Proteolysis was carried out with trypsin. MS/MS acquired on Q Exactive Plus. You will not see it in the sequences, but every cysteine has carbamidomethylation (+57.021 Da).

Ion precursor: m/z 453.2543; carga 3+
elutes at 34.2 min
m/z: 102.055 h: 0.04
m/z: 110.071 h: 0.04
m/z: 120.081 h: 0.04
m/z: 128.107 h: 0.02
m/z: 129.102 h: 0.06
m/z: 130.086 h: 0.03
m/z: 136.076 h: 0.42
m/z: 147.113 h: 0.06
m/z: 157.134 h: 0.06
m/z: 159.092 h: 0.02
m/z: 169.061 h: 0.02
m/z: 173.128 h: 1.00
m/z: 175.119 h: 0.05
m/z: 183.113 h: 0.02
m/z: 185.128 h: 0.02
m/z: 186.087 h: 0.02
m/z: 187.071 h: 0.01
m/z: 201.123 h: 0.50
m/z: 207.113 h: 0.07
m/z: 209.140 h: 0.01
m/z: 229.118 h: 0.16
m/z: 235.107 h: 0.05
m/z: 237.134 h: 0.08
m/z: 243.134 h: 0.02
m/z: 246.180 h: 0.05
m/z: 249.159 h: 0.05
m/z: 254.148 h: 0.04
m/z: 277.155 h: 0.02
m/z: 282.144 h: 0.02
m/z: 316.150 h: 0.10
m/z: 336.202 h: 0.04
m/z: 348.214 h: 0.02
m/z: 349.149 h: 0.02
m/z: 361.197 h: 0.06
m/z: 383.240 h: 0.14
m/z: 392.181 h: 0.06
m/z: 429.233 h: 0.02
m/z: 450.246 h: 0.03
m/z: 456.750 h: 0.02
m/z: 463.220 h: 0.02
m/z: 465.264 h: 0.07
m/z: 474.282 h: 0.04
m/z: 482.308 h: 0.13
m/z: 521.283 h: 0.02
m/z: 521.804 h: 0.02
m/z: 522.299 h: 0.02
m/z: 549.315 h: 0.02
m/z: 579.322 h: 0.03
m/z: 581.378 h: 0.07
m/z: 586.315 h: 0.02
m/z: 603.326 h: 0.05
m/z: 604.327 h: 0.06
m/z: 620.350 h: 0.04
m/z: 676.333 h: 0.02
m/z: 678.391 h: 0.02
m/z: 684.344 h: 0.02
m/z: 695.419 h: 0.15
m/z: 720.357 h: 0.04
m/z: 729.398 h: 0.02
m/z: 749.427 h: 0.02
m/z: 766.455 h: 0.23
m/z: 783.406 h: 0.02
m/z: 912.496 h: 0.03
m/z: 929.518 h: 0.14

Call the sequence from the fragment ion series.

In neutral form, the 3+ precursor at m/z 453.2543 has a mass of 1356.741 Da.

Take water plus a proton (19.018) as the start and read the y series from the C-terminus:
y1 147.113: +128.095 = K
y2 246.180: +99.067 = V
y3 383.240: +137.060 = H
y4 482.308: +99.068 = V
y5 581.378: +99.070 = V
y6 695.419: +114.041 = N
y7 766.455: +71.036 = A
y8 929.518: +163.063 = Y
MH+ - last y ion: 428.23 = a gap, not read here

The b ions, taken from the N-terminus, build up from a proton (1.007):
b2 201.123: +200.116 = a gap that fits L/I + S, or T + V (order open)
b3 316.150: +115.027 = D
b4 429.233: +113.083 = L/I

From these steps alone: <200.116>DLYANVVHVK. L = Leu or Ile.

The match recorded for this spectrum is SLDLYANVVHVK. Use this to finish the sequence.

200.116 = SL (calculated 200.116)
Its calculated mass is 1356.740 Da, and the precursor gives 1356.741.

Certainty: secure
Assigned peaks: 147.113 is y1, 246.180 is y2, 383.240 is y3, 482.308 is y4, 581.378 is y5, 695.419 is y6, 348.214 is y6++, 766.455 is y7, 929.518 is y8, 465.264 is y8++, 521.804 is y9++, 579.322 is y10++, 201.123 is b2, 316.150 is b3, 429.233 is b4, 129.102 is y1-H2O, 130.086 is y1-NH3, 678.391 is y6-NH3, 749.427 is y7-NH3, 912.496 is y8-NH3, 456.750 is y8-NH3++, 183.113 is b2-H2O, 173.128 is a2, 186.087 is internal AN, 207.113 is internal YA-CO, 209.140 is internal VH-CO, 229.118 is internal LD, 235.107 is internal YA, 237.134 is internal VH, 249.159 is internal LY-CO, 277.155 is internal LY, 336.202 is internal VVH, 349.149 is internal YAN, 392.181 is internal DLY, 450.246 is internal NVVH, 463.220 is internal DLYA, 110.071 is immonium H, 136.076 is immonium Y